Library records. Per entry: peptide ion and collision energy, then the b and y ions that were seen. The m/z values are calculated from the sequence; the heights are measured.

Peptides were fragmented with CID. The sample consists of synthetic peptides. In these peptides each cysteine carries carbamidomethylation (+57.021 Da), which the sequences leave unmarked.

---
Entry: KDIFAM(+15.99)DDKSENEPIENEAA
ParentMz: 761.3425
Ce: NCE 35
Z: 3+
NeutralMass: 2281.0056
MZ: [244.129, 288.163, 290.135, 357.213, 404.178, 419.194, 504.282, 533.220, 575.319, 584.271, 646.304, 648.792, 665.810, 705.814, 722.354, 743.357, 770.335, 837.381, 872.400, 875.404, 939.925, 952.408, 963.407, 986.443, 996.946, 1061.468, 1077.463, 1080.503, 1096.986, 1115.485, 1167.535, 1202.517, 1539.663, 1878.843]
rel_int: [25, 3, 18, 15, 37, 7, 39, 81, 39, 44, 66, 66, 51, 71, 203, 628, 217, 30, 12, 376, 540, 41, 50, 19, 264, 1000, 50, 13, 47, 14, 21, 12, 2, 2]
assignment: ["b2", "b5²⁺", "y3", "b3", "y4", "b7²⁺", "b4", "y5", "b5", "b10²⁺", "y6", "b11²⁺", "y12²⁺", "b12²⁺", "b6", "y7", "b13²⁺", "b7", "y8", "b15²⁺", "b16²⁺", "b8", "y17²⁺", "y9", "b17²⁺", "b18²⁺", "y19²⁺", "b9", "b19²⁺", "y10", "b10", "y11", "b13", "b16"]

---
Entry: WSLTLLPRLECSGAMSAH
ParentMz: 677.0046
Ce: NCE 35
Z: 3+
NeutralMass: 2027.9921
MZ: [223.097, 227.114, 274.119, 287.126, 314.146, 330.642, 387.203, 410.657, 445.186, 475.179, 484.290, 488.250, 516.224, 531.721, 573.245, 601.334, 605.353, 609.771, 658.298, 660.277, 685.368, 714.840, 728.884, 757.395, 771.382, 792.914, 811.471, 820.308, 821.906, 858.434, 878.448, 901.950, 921.964, 937.469, 949.350, 967.572, 1062.434, 1080.656, 1209.699, 1369.730, 1428.672]
rel_int: [1, 7, 56, 2, 13, 5, 14, 7, 16, 11, 8, 46, 21, 12, 49, 43, 33, 24, 1000, 77, 5, 760, 12, 8, 478, 20, 8, 41, 709, 14, 748, 21, 215, 11, 48, 4, 6, 4, 5, 1, 1]
assignment: ["y4²⁺", "y2", "b2", "y6²⁺", "y3", "y7²⁺", "b3", "y8²⁺", "y4", "y9²⁺", "b8²⁺", "b4", "y5", "y10²⁺", "y6", "b5", "b10²⁺", "y11²⁺", "y12²⁺", "y7", "b11²⁺", "y13²⁺", "b12²⁺", "b13²⁺", "y14²⁺", "b14²⁺", "b7", "y8", "y15²⁺", "b15²⁺", "y16²⁺", "b16²⁺", "y17²⁺", "b17²⁺", "y9", "b8", "y10", "b9", "b10", "b11", "y13"]

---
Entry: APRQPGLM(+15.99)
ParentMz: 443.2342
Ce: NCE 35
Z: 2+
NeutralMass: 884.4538
MZ: [166.053, 169.097, 227.132, 275.658, 279.137, 304.169, 325.198, 336.159, 359.189, 360.711, 407.716, 433.212, 453.257, 550.310, 561.270, 607.331, 717.371, 720.415, 814.424]
rel_int: [96, 146, 1, 1, 18, 5, 19, 6, 1000, 36, 70, 126, 62, 10, 5, 28, 567, 179, 2]
assignment: ["y1", "b2", "b4²⁺", "b5²⁺", "y2", "b6²⁺", "b3", "y3", "y6²⁺", "b7²⁺", "y7²⁺", "y4", "b4", "b5", "y5", "b6", "y6", "b7", "y7"]

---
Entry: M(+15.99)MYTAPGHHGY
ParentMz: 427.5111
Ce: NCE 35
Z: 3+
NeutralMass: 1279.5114
MZ: [182.081, 239.103, 257.114, 279.083, 285.625, 334.151, 369.670, 376.162, 420.193, 442.146, 453.186, 501.725, 513.220, 521.715, 543.194, 550.226, 567.245, 570.242, 614.231, 667.295, 738.332, 768.305, 839.379, 905.364, 1002.443]
rel_int: [51, 31, 20, 69, 5, 1000, 104, 28, 138, 54, 7, 559, 28, 37, 55, 181, 149, 81, 71, 252, 26, 1, 8, 1, 1]
assignment: ["y1", "y2", "y4²⁺", "b2", "y5²⁺", "y6²⁺", "y7²⁺", "y3", "y8²⁺", "b3", "b8²⁺", "y9²⁺", "y4", "b9²⁺", "b4", "b10²⁺", "y10²⁺", "y5", "b5", "y6", "y7", "b7", "y8", "b8", "y9"]

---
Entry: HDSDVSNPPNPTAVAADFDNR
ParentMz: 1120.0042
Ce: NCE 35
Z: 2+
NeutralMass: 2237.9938
MZ: [340.125, 404.189, 455.152, 532.226, 540.259, 551.257, 554.221, 631.276, 641.253, 645.807, 666.284, 694.334, 716.329, 737.321, 742.860, 755.295, 787.366, 799.882, 808.358, 843.398, 852.348, 892.932, 907.427, 918.413, 949.401, 950.445, 978.464, 993.961, 1051.475, 1063.444, 1079.512, 1160.497, 1176.564, 1261.544, 1290.607, 1332.582, 1387.660, 1431.650, 1484.713, 1502.687, 1573.724, 1598.756, 1685.788, 1688.751, 1784.856, 1835.819, 1899.883, 1950.846, 1986.915]
rel_int: [3, 4, 40, 1, 1, 90, 56, 2, 34, 1, 45, 2, 1, 176, 51, 313, 2, 5, 149, 3, 39, 2, 89, 2, 10, 16, 53, 9, 6, 147, 54, 5, 252, 23, 41, 59, 111, 124, 1000, 61, 61, 85, 116, 112, 63, 19, 16, 110, 50]
assignment: ["b3", "y3", "b4", "b10²⁺", "y10²⁺", "y4", "b5", "b12²⁺", "b6", "y12²⁺", "y5", "y13²⁺", "b14²⁺", "y6", "y14²⁺", "b7", "b16²⁺", "y15²⁺", "y7", "y16²⁺", "b8", "y17²⁺", "y8", "b18²⁺", "b9", "y18²⁺", "y9", "y19²⁺", "y20²⁺", "b10", "y10", "b11", "y11", "b12", "y12", "b13", "y13", "b14", "y14", "b15", "b16", "y15", "y16", "b17", "y17", "b18", "y18", "b19", "y19"]

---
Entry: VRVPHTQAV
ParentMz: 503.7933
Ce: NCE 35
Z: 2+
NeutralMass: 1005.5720
MZ: [189.123, 256.177, 278.148, 295.182, 317.182, 345.706, 355.245, 376.208, 409.735, 418.230, 445.254, 452.298, 454.259, 555.289, 589.357, 652.341, 690.405, 751.410, 818.463, 889.500, 907.511]
rel_int: [8, 71, 1, 36, 24, 114, 117, 2, 626, 60, 1000, 16, 81, 24, 264, 89, 94, 62, 18, 7, 3]
assignment: ["y2", "b2", "y5²⁺", "b5²⁺", "y3", "b6²⁺", "b3", "y7²⁺", "b7²⁺", "y4", "b8²⁺", "b4", "y8²⁺", "y5", "b5", "y6", "b6", "y7", "b7", "b8", "y8"]

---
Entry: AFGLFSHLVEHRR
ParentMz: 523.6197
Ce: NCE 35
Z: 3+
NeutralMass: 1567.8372
MZ: [166.114, 175.119, 219.113, 234.643, 276.134, 299.164, 331.220, 348.699, 389.218, 405.241, 437.235, 468.279, 473.770, 517.286, 536.287, 551.290, 590.820, 597.322, 619.819, 623.319, 647.362, 675.873, 696.390, 697.870, 749.407, 760.378, 809.474, 873.462, 946.533, 972.530, 1101.573]
rel_int: [2, 15, 56, 17, 61, 5, 2, 7, 31, 17, 21, 48, 32, 329, 7, 5, 234, 14, 8, 10, 79, 1000, 5, 23, 52, 10, 1, 4, 4, 3, 5]
assignment: ["y2²⁺", "y1", "b2", "y3²⁺", "b3", "y4²⁺", "y2", "y5²⁺", "b4", "y6²⁺", "b8²⁺", "y3", "y7²⁺", "y8²⁺", "b5", "b10²⁺", "y9²⁺", "y4", "b11²⁺", "b6", "y10²⁺", "y11²⁺", "y5", "b12²⁺", "y12²⁺", "b7", "y6", "b8", "y7", "b9", "b10"]